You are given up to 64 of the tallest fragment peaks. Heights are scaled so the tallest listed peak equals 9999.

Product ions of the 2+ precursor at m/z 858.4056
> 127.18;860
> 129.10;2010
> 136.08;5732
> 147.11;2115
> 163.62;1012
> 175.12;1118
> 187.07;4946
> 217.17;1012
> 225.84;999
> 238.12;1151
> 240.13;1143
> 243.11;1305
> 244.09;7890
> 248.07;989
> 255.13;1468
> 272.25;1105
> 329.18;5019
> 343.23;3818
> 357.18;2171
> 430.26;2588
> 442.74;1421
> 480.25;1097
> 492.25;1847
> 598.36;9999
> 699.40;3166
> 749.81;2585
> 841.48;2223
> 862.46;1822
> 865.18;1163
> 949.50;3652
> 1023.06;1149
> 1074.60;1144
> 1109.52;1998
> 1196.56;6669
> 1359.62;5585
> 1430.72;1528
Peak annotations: 129.10 is y1-H2O, 136.08 is imm(Y), 147.11 is y1, 187.07 is b2, 244.09 is b3, 248.07 is internal SC(cam), 329.18 is a4, 343.23 is y3, 357.18 is b4, 430.26 is y4, 598.36 is y6, 699.40 is y7, 862.46 is y8, 949.50 is y9, 1109.52 is y10, 1196.56 is y11, 1359.62 is y12
Possible identities:
* GEGLYSC(cam)SYTPASPVK, 0.90
Modifications: carbamidomethylation on C7
Precursor mass error: +5.5 ppm
Observed mass: 1714.797 Da
Residues the ladder does not order: G1-E2, P11-A12, P14-V15

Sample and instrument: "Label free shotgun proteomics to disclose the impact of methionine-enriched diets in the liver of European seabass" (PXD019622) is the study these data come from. Sample: Dicentrarchus labrax. Sample conditions: material: liver; time: 85 days of feeding. Digestion: trypsin. Instrument of acquisition: Q Exactive.